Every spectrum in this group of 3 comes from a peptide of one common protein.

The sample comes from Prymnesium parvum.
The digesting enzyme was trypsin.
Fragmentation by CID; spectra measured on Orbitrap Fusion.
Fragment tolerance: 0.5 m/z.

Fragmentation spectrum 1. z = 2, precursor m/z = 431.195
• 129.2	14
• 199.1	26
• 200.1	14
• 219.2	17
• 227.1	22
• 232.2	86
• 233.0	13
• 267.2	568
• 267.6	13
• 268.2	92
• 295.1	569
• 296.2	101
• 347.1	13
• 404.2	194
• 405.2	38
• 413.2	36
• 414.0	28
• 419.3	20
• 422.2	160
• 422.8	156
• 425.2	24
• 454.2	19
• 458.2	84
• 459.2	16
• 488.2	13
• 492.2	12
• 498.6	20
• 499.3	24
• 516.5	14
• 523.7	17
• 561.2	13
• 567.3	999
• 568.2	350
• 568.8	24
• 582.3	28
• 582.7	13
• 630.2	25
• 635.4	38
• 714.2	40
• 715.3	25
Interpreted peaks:
232.2: y2
267.2: a2
295.1: b2
347.1: y3
404.2: y4
405.2: y4 13C
422.2: parent-H2O²⁺
458.2: b3
459.2: b3 13C
567.3: y5
568.2: y5 13C
630.2: b5
714.2: y6
Putative peptide: FFYGDGR - 99%

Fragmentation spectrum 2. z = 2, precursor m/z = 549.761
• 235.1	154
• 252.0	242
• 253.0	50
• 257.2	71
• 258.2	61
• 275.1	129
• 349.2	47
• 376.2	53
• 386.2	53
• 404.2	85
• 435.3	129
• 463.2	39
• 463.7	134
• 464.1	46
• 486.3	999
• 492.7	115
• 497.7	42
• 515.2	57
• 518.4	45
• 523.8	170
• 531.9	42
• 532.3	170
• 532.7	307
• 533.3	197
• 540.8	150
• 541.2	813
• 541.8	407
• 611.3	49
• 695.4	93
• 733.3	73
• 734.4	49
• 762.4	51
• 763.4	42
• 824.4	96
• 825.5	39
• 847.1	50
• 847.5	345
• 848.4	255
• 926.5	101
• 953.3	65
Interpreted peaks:
235.1: b2-NH3
252.0: b2
257.2: y2-H2O
275.1: y2
349.2: b3-NH3
386.2: y3-H2O
404.2: y3
435.3: b4-H2O
492.7: y8²⁺
515.2: y4-H2O
533.3: y4
541.2: parent-H2O²⁺
695.4: b6
733.3: y6
824.4: b7
825.5: b7 13C
847.5: y7
Putative peptide: NHNSLEEQK - 99%

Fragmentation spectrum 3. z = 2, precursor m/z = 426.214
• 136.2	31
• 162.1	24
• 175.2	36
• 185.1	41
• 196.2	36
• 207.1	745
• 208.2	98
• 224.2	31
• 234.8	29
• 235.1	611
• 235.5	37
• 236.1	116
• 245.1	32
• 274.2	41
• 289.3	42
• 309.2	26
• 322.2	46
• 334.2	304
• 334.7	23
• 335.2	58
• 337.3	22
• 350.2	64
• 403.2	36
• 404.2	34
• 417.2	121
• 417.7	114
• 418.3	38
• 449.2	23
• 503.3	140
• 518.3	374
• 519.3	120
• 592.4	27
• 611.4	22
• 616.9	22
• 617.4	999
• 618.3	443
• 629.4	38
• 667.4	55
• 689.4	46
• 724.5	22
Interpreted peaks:
175.2: y1
207.1: a2
235.1: b2
274.2: y2
309.2: y5²⁺
334.2: b3
403.2: y3
417.2: parent-H2O²⁺
449.2: b4
518.3: y4
519.3: y4 13C
617.4: y5
618.3: y5 13C
Putative peptide: SFVDEVR - 99%

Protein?
V-type proton ATPase subunit a (AB1Y20_021583, A0AB34JLY0).

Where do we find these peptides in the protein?
SFVDEVR (50-56), NHNSLEEQK (116-124), FFYGDGR (831-837).

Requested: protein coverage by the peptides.
The peptides include 23 of the 854 residues of the protein (3%).